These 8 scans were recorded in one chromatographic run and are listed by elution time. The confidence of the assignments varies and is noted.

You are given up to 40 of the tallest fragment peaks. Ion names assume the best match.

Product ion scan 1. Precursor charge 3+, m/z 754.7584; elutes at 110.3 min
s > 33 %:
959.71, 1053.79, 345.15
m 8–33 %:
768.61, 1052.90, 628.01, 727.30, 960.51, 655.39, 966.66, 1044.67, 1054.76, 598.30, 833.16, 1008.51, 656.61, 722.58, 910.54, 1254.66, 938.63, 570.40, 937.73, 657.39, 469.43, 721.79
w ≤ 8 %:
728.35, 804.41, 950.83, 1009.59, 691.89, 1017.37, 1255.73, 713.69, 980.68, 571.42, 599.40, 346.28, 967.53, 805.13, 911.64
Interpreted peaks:
959.71,b16(2+)
345.15,y3
768.61,b12(2+)
628.01,y10(2+)
727.30,y7
655.39,b5
966.66,y18(2+)
1044.67,b18(2+)
598.30,b4
833.16,y15(2+)
1008.51,b9
1254.66,y10
570.40,a4
469.43,b8(2+)
728.35,y7 iso1
804.41,y14(2+)
1009.59,b9 iso1
691.89,y12(2+)
1255.73,y10 iso1
599.40,b4 iso1
Candidate: [TMT6plex]-TGPIGPQGAP[Oxidation]GK[TMT6plex]P[Oxidation]GPDGLR
Estimated confidence: likely

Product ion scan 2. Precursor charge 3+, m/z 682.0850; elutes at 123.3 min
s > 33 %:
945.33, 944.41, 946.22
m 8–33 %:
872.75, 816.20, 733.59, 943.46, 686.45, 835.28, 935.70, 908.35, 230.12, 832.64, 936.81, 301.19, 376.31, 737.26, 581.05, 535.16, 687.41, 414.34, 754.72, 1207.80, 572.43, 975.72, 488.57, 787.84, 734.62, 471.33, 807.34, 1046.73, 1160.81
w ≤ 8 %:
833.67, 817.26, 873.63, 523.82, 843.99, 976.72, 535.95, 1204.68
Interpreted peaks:
872.75,y12(2+)
816.20,y11(2+)
733.59,y2
686.45,b5
835.28,b12(2+)
832.64,y3
301.19,b1
376.31,y1
737.26,y9(2+)
581.05,y6(2+)
535.16,b9(2+)
687.41,b5 iso1
414.34,b2
572.43,b4
975.72,y4
488.57,y4(2+)
787.84,y10(2+)
734.62,y2 iso1
471.33,b3
1046.73,y5
1160.81,y6
833.67,y3 iso1
523.82,y5(2+)
976.72,y4 iso1
Candidate: [TMT6plex]-ALGTNPTNAE[Methyl]VK[TMT6plex]K[TMT6plex]
Estimated confidence: very likely
Matched intensity: 47%
Cleavages seen: 11 of 12
Stretches of unproven order: P6-T7

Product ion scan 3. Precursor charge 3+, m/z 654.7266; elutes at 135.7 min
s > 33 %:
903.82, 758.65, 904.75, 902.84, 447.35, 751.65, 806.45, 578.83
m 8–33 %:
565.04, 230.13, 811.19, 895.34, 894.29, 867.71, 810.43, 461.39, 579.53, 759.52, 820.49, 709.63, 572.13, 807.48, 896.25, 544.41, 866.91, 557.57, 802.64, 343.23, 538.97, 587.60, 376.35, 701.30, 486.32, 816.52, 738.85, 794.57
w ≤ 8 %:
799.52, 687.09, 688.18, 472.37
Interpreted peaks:
758.65,b9(2+)
447.35,y2
806.45,y5
578.83,b6(2+)
810.43,y10(2+)
709.63,y4
807.48,y5 iso1
544.41,y3-H2O
557.57,b3
343.23,b1
376.35,y1
701.30,b8(2+)
486.32,b2
738.85,y9(2+)
799.52,b5
Candidate: [TMT6plex]-IE[Methyl]AQNK[TMT6plex]PFDAK[TMT6plex]
Estimated confidence: very likely
Matched intensity: 38%
Cleavages seen: 9 of 10
Stretches of unproven order: Q4-N5

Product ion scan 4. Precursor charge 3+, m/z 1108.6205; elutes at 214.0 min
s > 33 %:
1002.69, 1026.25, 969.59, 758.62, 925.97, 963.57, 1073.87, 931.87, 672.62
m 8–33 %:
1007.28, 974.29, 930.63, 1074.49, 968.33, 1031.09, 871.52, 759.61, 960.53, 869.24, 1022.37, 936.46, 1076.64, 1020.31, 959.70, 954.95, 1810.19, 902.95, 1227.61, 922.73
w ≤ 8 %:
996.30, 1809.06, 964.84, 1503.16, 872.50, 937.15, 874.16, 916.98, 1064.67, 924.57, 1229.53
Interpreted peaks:
1002.69,b23(3+)
1026.25,b24(3+)
969.59,b22(3+)
758.62,b11(2+)
1073.87,b25(3+)
931.87,b21(3+)
672.62,b9(2+)
871.52,b7
869.24,b19(3+)
1022.37,b14(2+)
954.95,y24-H2O(3+)
1810.19,y15 iso1
1227.61,y19(2+)
1809.06,y15
1503.16,b23(2+)
872.50,b7 iso1
1229.53,b18(2+)
Candidate: [TMT6plex]-TLLAAGDK[TMT6plex]DGDGK[TMT6plex]IGVEEFSTLVAE[Methyl]S
Estimated confidence: long shot
Next best: [TMT6plex]-TLLAAGDK[TMT6plex]DGDGK[TMT6plex]IGVEE[Methyl]FSTLVAES (long shot); [TMT6plex]-TLLAAGDK[TMT6plex]DGDGK[TMT6plex]IGVE[Methyl]EFSTLVAES (long shot)
Localization is not certain.

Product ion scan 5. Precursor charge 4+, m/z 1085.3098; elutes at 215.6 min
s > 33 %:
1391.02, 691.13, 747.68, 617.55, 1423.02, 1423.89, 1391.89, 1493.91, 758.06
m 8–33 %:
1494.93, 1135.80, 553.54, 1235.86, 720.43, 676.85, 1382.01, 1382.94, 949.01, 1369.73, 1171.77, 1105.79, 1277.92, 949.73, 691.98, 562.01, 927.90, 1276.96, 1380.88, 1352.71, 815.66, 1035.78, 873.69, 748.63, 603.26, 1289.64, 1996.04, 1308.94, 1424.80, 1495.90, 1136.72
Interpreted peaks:
691.13,b7(2+) or y16(3+)
747.68,b8(2+)
617.55,b6(2+)
1423.02,y23(2+)
1493.91,b8
758.06,y18(3+)
1494.93,b8 iso1
553.54,b5(2+)
1235.86,y20(2+)
720.43,y6
1369.73,y12
1171.77,y19(2+)
1105.79,b5
1380.88,b7
1352.71,y12-NH3 or a7
1308.94,y21(2+)
Candidate: [TMT6plex]-K[TMT6plex]IEFEQFLPMM[Oxidation]QAISN[Deamidated]NK[TMT6plex]DQGGYEDFVEGLR
Estimated confidence: long shot
Next best: [TMT6plex]-K[TMT6plex]IEFEQFLPMM[Oxidation]QAISNN[Deamidated]K[TMT6plex]DQGGYEDFVEGLR (long shot); [TMT6plex]-K[TMT6plex]IEFEQFLPM[Oxidation]MQAISN[Deamidated]NK[TMT6plex]DQGGYEDFVEGLR (long shot); [TMT6plex]-K[TMT6plex]IEFEQFLPMM[Oxidation]QAISNNK[TMT6plex]DQGGYEDFVEGLR via the M+1 peak (long shot)

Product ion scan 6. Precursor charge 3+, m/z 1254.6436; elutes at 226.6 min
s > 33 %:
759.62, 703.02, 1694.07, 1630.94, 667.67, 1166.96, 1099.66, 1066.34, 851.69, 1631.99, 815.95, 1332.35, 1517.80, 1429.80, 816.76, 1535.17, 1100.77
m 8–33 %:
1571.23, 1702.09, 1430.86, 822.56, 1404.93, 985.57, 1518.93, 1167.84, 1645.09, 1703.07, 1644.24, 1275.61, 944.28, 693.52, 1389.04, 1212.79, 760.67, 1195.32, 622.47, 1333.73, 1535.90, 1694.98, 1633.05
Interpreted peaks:
759.62,b9(2+)
703.02,b8(2+)
1694.07,b26(2+)
1630.94,b10
667.67,b7(2+)
1166.96,b17(2+)
1099.66,y7
1066.34,b15(2+)
851.69,b11(2+)
815.95,b10(2+)
1332.35,b20(2+)
1517.80,b9
1429.80,y10
1535.17,b23(2+)
1100.77,y7 iso1
1571.23,b24(2+)
1702.09,b11
1430.86,y10 iso1
822.56,y5
1404.93,b8
985.57,y6
1518.93,b9 iso1
1703.07,b11 iso1
1644.24,b25(2+)
1275.61,b19(2+)
944.28,b13(2+)
693.52,y4
1389.04,b21(2+)
1212.79,y8
622.47,y3
1333.73,b7
Candidate: [TMT6plex]-MK[TMT6plex]EEEVEALLAGQEDSN[Deamidated]GC[Carbamidomethyl]INYEAFVK[TMT6plex]
Estimated confidence: near certain
Matched intensity: 84%
Cleavages seen: 16 of 26
Stretches of unproven order: M1-E7, G12-Q13, E14-D15, S16-N17, G18-C19

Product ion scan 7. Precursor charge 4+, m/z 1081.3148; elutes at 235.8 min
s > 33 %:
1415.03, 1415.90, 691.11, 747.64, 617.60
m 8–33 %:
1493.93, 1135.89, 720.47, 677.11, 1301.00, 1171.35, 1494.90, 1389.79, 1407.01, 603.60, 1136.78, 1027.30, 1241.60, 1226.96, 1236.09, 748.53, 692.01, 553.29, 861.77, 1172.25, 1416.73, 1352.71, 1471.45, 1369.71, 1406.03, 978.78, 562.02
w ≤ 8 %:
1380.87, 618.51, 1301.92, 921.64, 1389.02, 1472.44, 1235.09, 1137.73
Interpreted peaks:
1415.03,y23(2+)
691.11,b7(2+) or y16(3+)
747.64,b8(2+)
617.60,b6(2+)
1493.93,b8
1135.89,y18(2+)
720.47,y6
1301.00,y21(2+)
1171.35,y19(2+)
1494.90,b8 iso1
1241.60,y11
553.29,b5(2+)
861.77,b10(2+) or y21-H2O(3+)
1352.71,y12-NH3 or a7
1471.45,y24(2+)
1369.71,y12
978.78,y15(2+)
1380.87,b7
921.64,y14(2+)
1235.09,y20(2+)
Candidate: [TMT6plex]-K[TMT6plex]IEFEQFLPMMQAISNNK[TMT6plex]DQGGYEDFVEGLR via the M+1 peak
Estimated confidence: likely
Next best: [TMT6plex]-K[TMT6plex]IEFEQFLPMMQAISNN[Deamidated]K[TMT6plex]DQGGYEDFVEGLR (long shot); [TMT6plex]-K[TMT6plex]IEFEQFLPMMQAISN[Deamidated]NK[TMT6plex]DQGGYEDFVEGLR (long shot)

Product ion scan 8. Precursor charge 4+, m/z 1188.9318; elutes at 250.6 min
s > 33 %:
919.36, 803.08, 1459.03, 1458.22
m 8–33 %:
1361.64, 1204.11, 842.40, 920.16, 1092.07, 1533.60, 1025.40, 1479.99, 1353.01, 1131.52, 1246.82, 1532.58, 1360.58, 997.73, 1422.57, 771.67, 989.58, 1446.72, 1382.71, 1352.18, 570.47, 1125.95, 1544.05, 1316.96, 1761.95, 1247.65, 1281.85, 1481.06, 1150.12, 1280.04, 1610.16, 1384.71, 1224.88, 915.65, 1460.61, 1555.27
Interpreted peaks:
919.36,y13(2+)
1458.22,b23(2+)
1361.64,b11
1204.11,y16(2+)
842.40,b6
1533.60,b13
1025.40,y15(2+)
1479.99,y12
1246.82,b10 or b29(3+)
1360.58,b32(3+)
997.73,y7-NH3 or y21(3+)
771.67,b5
989.58,b7
1446.72,y20(2+)
1382.71,y11
1352.18,b21(2+)
570.47,b3
1761.95,b15
1281.85,y10
1481.06,y12 iso1
1280.04,b30(3+)
1610.16,y23(2+)
1224.88,y9
915.65,y6
Candidate: [TMT6plex]-VQLSNAFGTVDATLDVEIQDK[TMT6plex]PDK[TMT6plex]PTGPIVIEALLK[TMT6plex] via the M+1 peak
Estimated confidence: likely
Next best: [TMT6plex]-VQLSNAFGTVDATLDVEIQ[Deamidated]DK[TMT6plex]PDK[TMT6plex]PTGPIVIEALLK[TMT6plex] (long shot)
Either deamidation, or the instrument picked a heavier isotope.

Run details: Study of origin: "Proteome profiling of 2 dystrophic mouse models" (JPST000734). The origin of the sample is Mus musculus. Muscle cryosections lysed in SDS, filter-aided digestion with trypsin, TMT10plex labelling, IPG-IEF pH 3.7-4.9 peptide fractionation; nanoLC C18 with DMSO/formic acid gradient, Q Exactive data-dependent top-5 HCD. Sample details: strain: C57BL/6 background; material: tibialis anterior muscle; health: mixed: healthy and Duchenne muscular dystrophy models; time: 80 weeks of age; multiplexed genotypes: wild type, mdx, mdx52 (3 mice each). For digestion, trypsin was used. Acquisition details: instrument Q Exactive, fragmentation CID. Low-resolution MS/MS; allow 0.5 m/z on fragment masses.